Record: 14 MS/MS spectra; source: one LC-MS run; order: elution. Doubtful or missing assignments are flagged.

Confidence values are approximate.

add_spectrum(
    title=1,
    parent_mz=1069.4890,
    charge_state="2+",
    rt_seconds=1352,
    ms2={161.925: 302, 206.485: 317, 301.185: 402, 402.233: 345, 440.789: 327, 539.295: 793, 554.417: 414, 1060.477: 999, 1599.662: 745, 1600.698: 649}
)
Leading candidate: AEGTVNEGRPESDAADHTGPK (confidence 0.60) or something unlisted (confidence 0.40)
What each peak is:
parent-H2O 2+	1060.477
y5	539.295
b16	1599.662
y3	301.185
y4	402.233

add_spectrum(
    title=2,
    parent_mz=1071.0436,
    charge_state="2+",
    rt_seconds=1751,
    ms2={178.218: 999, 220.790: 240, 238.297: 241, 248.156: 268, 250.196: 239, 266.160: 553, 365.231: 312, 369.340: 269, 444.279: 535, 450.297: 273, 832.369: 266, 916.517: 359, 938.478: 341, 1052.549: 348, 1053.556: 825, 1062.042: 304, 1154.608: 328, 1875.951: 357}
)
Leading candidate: HKVYAC[+57.0215]EVTHQGLSSPVTK (confidence 0.90)
Modified residues: carbamidomethylation on C6; Calculated monoisotopic mass: 2140.0735 Da; Error: -0.4 ppm; Cleavages seen: 7 of 18; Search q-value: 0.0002
What each peak is:
y10	1053.556
b2	266.160
y4	444.279
y9	916.517
y17	1875.951
y17 2+	938.478
y11	1154.608
b3	365.231
parent-H2O 2+	1062.042
y2	248.156

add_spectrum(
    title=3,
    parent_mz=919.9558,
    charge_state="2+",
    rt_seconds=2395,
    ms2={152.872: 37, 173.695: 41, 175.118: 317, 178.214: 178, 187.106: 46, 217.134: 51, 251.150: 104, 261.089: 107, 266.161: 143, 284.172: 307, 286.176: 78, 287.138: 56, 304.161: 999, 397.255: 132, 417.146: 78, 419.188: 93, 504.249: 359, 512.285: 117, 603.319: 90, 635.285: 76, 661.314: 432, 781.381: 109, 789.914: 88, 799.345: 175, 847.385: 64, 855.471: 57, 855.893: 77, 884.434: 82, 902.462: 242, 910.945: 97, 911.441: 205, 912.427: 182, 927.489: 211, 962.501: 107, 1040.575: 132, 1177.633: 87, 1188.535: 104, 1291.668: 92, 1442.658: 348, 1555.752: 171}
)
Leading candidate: MESSINHISQTVDIHK (confidence 0.99)
Modified residues: none; Calculated monoisotopic mass: 1837.8992 Da; Error: -1.2 ppm; Cleavages seen: 8 of 15; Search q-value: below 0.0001
What each peak is:
b13	1442.658
y2	284.172
y8	927.489
parent-NH3 2+	911.441
b8	912.427
b7	799.345
b14	1555.752
y2-H2O	266.161
y9	1040.575
y3	397.255
y4	512.285
b2	261.089
parent-H2O 2+	910.945
y11	1291.668
y14 2+	789.914
y10	1177.633
a8	884.434
b4-H2O	417.146

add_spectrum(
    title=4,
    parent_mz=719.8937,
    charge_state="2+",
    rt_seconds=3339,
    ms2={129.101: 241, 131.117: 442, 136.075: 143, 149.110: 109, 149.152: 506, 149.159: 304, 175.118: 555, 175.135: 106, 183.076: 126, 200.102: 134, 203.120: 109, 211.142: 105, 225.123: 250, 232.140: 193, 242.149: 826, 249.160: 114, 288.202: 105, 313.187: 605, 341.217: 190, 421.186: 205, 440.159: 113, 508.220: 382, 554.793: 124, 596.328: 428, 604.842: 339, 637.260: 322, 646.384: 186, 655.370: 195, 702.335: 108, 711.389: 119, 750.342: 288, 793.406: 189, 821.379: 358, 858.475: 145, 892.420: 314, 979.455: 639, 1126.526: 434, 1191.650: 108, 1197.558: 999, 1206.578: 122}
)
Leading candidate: MVPPRPDSLTGLR (confidence 0.90)
Modified residues: none; Calculated monoisotopic mass: 1437.7762 Da; Error: -2.3 ppm; Cleavages seen: 5 of 12; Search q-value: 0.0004
What each peak is:
y1	175.118
y11-NH3 2+	596.328
y11 2+	604.842
b7	793.406
y6	646.384
y8	858.475
parent-NH3 2+	711.389
a2	203.120
y11-NH3	1191.650
y2	288.202

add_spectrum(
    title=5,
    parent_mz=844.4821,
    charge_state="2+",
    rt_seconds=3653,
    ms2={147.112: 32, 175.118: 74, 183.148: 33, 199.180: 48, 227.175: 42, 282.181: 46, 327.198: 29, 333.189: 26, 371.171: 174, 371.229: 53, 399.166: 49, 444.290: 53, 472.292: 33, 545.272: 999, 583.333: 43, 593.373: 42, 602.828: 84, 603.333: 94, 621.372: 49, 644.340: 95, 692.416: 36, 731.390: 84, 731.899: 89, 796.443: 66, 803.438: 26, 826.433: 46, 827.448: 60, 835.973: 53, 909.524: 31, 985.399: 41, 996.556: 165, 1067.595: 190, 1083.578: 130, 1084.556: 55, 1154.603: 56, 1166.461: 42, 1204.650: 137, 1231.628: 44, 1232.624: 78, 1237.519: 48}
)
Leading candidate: LISGLHASINVHLSAR (confidence 0.99)
Modified residues: none; Calculated monoisotopic mass: 1686.9529 Da; Error: -1.9 ppm; Cleavages seen: 10 of 15; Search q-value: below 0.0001
What each peak is:
y10	1067.595
y9	996.556
y11	1204.650
y11 2+ iso1	603.333
y14 2+	731.390
y11 2+	602.828
y1	175.118
y7	796.443
parent-NH3 2+	835.973
b4	371.229
b6	621.372
a2	199.180
y5	583.333
b2	227.175
a6	593.373
b7	692.416
y8	909.524
y3	333.189

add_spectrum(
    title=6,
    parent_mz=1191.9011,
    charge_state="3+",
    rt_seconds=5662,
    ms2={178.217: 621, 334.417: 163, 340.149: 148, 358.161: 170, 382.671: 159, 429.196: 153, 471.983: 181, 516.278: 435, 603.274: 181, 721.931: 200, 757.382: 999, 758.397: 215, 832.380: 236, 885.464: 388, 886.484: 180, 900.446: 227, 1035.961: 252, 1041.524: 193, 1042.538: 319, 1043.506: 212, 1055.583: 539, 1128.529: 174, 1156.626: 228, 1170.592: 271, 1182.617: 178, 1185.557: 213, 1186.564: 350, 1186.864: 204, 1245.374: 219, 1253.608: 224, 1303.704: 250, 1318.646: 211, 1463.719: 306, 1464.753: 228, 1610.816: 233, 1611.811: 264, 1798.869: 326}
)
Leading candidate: KEGSTHNWQHITDQIGMFC[+57.0215]FTGLKPEQVER (confidence 0.90)
Modified residues: carbamidomethylation on C19; Calculated monoisotopic mass: 3572.6929 Da; Error: -3.2 ppm; Cleavages seen: 11 of 29; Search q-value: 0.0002
What each peak is:
y6	757.382
y9	1055.583
y7	885.464
y15	1798.869
y12	1463.719
y13 iso1	1611.811
y11	1303.704
y13	1610.816
y10	1156.626
y21 2+	1253.608
b11	1318.646
b10 2+	603.274
y19 2+	1128.529

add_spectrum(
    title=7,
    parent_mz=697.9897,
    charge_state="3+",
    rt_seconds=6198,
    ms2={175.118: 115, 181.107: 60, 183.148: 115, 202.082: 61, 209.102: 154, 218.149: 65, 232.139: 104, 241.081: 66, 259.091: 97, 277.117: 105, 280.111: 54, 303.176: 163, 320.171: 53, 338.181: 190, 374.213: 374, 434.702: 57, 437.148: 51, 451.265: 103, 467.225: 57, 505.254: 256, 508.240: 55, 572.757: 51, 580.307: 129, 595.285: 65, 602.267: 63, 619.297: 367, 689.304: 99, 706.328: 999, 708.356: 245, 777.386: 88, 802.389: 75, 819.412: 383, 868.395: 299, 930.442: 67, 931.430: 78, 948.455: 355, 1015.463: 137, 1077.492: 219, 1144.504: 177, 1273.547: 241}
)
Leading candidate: ISHLEQC[+57.0215]FEELSNMAAGR (confidence 0.99)
Modified residues: carbamidomethylation on C7; Calculated monoisotopic mass: 2090.9514 Da; Error: -2.0 ppm; Cleavages seen: 14 of 17; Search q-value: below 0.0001
What each peak is:
y7	706.328
y8	819.412
y4	374.213
y6	619.297
y9	948.455
b7	868.395
y5	505.254
b10	1273.547
y10	1077.492
b3	338.181
b9	1144.504
y3	303.176
b8	1015.463
b5	580.307
y1	175.118
FE internal	277.117
y2	232.139
b4	451.265
y7-NH3	689.304
EE internal	259.091
y9-NH3	931.430
y8-NH3	802.389
y9-H2O	930.442
EE-H2O internal	241.081
y6-NH3	602.267
SN internal	202.082
SHLE internal	467.225
b7 2+	434.702
b8 2+	508.240
b3-H2O	320.171
b9 2+	572.757
C[+57.0215]FE internal	437.148

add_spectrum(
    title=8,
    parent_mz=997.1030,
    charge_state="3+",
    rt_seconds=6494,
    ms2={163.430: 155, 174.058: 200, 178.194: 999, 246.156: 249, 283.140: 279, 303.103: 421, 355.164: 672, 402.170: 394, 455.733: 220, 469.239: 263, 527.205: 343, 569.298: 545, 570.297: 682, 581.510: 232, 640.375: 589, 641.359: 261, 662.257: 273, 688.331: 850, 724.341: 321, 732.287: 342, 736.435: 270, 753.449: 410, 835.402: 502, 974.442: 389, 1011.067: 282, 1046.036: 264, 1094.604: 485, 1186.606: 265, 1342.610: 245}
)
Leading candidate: [+42.0106]-MEVGGDTAAPAPGGAEDLEDTQFPSEEAR (confidence 0.90)
Modified residues: acetylation on the N-terminus; Calculated monoisotopic mass: 2988.2931 Da; Error: -2.0 ppm; Cleavages seen: 8 of 28; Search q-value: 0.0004
What each peak is:
y6	688.331
y7	835.402
b2	303.103
b3	402.170
y18 2+	974.442
b7	732.287
APGG internal	283.140
y2	246.156
b1	174.058

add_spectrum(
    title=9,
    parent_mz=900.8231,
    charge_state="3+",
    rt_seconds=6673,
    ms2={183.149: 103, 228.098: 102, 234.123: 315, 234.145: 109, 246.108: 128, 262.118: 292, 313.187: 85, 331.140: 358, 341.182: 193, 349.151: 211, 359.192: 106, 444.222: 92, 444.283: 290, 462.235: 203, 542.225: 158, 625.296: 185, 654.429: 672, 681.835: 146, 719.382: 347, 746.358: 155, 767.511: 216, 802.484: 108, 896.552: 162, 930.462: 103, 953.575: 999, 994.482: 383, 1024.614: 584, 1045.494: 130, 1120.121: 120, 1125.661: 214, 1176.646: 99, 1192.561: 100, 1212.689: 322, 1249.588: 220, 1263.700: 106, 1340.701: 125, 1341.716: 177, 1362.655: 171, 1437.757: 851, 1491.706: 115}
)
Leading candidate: NFSIAYNIVKIPPLQADKEDPISK (confidence 0.90)
Modified residues: none; Calculated monoisotopic mass: 2699.4534 Da; Error: -2.2 ppm; Cleavages seen: 7 of 23; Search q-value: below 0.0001
What each peak is:
y13	1437.757
b3-H2O	331.140
y13 2+	719.382
a2	234.123
b2	262.118
y4	444.283
b3	349.151
b4	462.235
y12 iso1	1341.716
y12	1340.701
y20 2+	1120.121
y2	234.145
b11	1263.700
b4-H2O	444.222
LQA internal	313.187
Probable second peptide in the scan: KTFSHELSDFGLESTAGEIPVVAIR, charge 3, m/z 901.80; its peaks: y6 654.429, y7 767.511, y8 896.552, b8 930.462, y9 953.575, y10 1024.614, b9 1045.494, y11 1125.661, b10 1192.561, y12 1212.689, b11 1249.588, b13 1491.706

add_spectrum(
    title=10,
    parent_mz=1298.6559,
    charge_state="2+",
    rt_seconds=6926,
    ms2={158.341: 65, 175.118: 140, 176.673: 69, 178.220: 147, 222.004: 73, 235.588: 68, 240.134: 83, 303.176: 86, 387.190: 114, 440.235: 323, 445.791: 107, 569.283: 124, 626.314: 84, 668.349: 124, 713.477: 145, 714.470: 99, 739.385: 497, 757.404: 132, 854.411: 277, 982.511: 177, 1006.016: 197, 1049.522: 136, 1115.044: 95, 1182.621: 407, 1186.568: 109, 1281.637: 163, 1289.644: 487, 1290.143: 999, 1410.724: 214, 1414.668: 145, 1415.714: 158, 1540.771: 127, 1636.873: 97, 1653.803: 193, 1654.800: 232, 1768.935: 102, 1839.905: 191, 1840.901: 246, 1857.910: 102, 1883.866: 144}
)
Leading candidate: EKEISGLWNELDSLKDAVEHQR (confidence 0.99)
Modified residues: none; Calculated monoisotopic mass: 2595.2929 Da; Error: +1.7 ppm; Cleavages seen: 13 of 21; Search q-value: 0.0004
What each peak is:
parent-NH3 2+	1290.143
y6	739.385
parent-H2O 2+	1289.644
y10	1182.621
y3	440.235
y7	854.411
b16-NH3	1840.901
y14 iso1	1654.800
y12	1410.724
b18-NH3 2+	1006.016
y14	1653.803
y15	1839.905
y8	982.511
b11-H2O	1281.637
b12	1414.668
y1	175.118
b7	757.404
y4	569.283
y5	668.349
b3	387.190
b10	1186.568
b16	1857.910
y2	303.176
b6-H2O	626.314
b2-H2O	240.134

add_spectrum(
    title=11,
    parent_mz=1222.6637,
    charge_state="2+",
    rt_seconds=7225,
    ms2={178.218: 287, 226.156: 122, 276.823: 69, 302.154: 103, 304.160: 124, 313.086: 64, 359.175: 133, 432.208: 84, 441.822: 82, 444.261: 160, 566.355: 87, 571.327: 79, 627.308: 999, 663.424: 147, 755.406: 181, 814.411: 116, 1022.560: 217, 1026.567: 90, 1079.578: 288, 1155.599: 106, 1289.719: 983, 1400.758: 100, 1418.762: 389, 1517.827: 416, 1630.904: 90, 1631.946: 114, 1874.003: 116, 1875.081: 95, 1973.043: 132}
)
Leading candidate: ARAPLPSAYVPPLSLPPC[+57.0215]PRER (confidence 0.60) or something unlisted (confidence 0.40)
What each peak is:
y13	1517.827
y12	1418.762
y2	304.160
y6	814.411
y12-H2O	1400.758
b10	1026.567
b16	1630.904

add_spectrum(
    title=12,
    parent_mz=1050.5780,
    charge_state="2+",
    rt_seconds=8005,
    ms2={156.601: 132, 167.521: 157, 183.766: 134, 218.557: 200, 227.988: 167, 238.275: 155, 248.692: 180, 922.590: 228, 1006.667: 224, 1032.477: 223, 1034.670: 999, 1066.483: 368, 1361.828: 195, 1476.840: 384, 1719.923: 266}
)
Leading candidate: RPILQSLLLPVMDQDYAK (confidence 0.60) or something unlisted (confidence 0.40)
What each peak is:
b9	1034.670
b13	1476.840
y9	1066.483
b15	1719.923
a9	1006.667
b12	1361.828

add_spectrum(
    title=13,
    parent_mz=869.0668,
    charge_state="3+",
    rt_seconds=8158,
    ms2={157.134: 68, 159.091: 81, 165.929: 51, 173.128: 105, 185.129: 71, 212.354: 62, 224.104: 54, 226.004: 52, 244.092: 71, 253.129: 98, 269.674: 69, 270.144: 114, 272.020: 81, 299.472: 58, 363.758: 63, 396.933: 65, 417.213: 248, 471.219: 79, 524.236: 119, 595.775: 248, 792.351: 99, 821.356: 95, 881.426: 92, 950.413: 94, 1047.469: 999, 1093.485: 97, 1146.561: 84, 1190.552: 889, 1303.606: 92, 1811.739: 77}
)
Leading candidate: ALIGEMGMTFSSAYVPSALC[+57.0215]C[+57.0215]PSR (confidence 0.60) or something unlisted (confidence 0.40)
What each peak is:
y9	1047.469
y9 2+	524.236
y6	792.351
y8	950.413
y10	1146.561
b2	185.129
a2	157.134

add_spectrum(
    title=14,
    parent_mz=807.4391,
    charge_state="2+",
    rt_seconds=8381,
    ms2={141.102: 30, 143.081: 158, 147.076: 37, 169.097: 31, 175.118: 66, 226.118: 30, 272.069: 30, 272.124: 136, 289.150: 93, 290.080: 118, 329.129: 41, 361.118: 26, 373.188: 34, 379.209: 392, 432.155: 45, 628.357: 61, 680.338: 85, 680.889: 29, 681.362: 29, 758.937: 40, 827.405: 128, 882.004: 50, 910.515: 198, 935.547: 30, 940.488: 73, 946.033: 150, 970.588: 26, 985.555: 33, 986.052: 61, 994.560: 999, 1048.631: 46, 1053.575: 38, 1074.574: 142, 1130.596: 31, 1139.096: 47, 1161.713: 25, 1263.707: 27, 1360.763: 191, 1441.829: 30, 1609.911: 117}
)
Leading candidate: QAEESVLIDILEVR (confidence 0.60) or something unlisted (confidence 0.40)
What each peak is:
y1	175.118
y8	970.588
Probable second peptide in the scan: AAEC[+57.0215]PAGFVRPPLIIFSVDGFR, charge 3, m/z 807.09; its peaks: b2 143.081, b3 272.124, y3 379.209, b4 432.155, y6 680.338, y7 827.405, y8 940.488, y9 1053.575, y11 1263.707, y12 1360.763

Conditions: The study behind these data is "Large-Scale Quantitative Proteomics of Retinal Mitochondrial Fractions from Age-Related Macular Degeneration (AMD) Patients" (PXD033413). This one is from Homo sapiens. Digested with trypsin. Mass spectrometer: Orbitrap Fusion Lumos.